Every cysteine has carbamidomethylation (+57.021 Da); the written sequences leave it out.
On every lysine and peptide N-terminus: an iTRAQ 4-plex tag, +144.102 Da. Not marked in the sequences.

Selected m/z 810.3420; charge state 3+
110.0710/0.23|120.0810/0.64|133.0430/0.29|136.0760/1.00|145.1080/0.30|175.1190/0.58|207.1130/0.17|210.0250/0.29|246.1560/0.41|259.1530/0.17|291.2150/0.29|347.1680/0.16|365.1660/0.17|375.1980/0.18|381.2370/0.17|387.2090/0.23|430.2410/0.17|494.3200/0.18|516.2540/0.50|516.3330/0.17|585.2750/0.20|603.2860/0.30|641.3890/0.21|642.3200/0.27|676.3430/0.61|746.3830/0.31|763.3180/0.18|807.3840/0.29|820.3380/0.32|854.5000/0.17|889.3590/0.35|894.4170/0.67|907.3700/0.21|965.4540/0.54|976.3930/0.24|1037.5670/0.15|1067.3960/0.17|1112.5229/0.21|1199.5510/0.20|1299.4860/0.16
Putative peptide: NQESCGSCYSFASMGMLEAR, very high
Modifications: only the fixed ones; Error: +0.2 ppm; Intensity explained: 72%; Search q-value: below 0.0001; From protein: Dipeptidyl peptidase 1 (Ctsc, P97821); Residues: 250-269; Protein's organism: Mus musculus; Order not shown by the fragments: G15-L17
Peak labels:
Imm-F 120.0810
Imm-C(cam) 133.0430
Imm-Y 136.0760
cleaved tag 145.1080
y1 175.1190
y2 246.1560
b1 259.1530
y3 375.1980
b2 387.2090
b3 516.2540
b4-18 585.2750
b4 603.2860
y6 676.3430
b5 763.3180
y7 807.3840
b6 820.3380
b7-18 889.3590
y8 894.4170
b7 907.3700
y9 965.4540
b8 1067.3960
y10 1112.5229
y11 1199.5510
b10-18 1299.4860

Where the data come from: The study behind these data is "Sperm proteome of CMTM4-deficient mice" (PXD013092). Material from Mus musculus was analysed. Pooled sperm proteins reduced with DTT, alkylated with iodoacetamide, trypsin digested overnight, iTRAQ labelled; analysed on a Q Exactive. Sample conditions: material: sperm; itraq mix: Cmtm4 knockout and wild type. Proteins were subjected to digestion with trypsin. Measured on Q Exactive.